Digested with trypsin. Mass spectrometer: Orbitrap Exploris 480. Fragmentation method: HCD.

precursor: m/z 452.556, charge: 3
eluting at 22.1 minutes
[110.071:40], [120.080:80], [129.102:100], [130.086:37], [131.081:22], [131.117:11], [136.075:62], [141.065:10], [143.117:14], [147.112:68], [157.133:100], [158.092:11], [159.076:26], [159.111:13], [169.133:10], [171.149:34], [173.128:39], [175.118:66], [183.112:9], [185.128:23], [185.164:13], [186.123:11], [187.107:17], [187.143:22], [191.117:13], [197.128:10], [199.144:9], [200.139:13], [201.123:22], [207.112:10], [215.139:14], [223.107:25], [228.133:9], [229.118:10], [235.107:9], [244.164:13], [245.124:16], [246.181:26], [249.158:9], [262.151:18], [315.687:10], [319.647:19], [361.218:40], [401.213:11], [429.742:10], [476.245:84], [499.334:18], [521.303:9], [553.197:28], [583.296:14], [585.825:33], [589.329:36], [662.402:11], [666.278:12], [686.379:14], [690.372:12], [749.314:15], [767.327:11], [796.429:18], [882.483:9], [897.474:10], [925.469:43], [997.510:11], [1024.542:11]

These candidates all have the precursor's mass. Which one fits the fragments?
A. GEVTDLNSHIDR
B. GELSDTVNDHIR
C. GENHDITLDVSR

Select C (GENHDITLDVSR). Matched ions (b and y): 1 for A, 1 for B and 9 for C.

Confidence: 99%
What each peak is: imm H at 110.071, y1-NH3 at 158.092, a2 at 159.076, y1 at 175.118, y2-NH3 at 245.124, y2 at 262.151, y3 at 361.218, y4 at 476.245, b5 at 553.197, y5 at 589.329, b6 at 666.278, y6 at 690.372, b7-H2O at 749.314, b7 at 767.327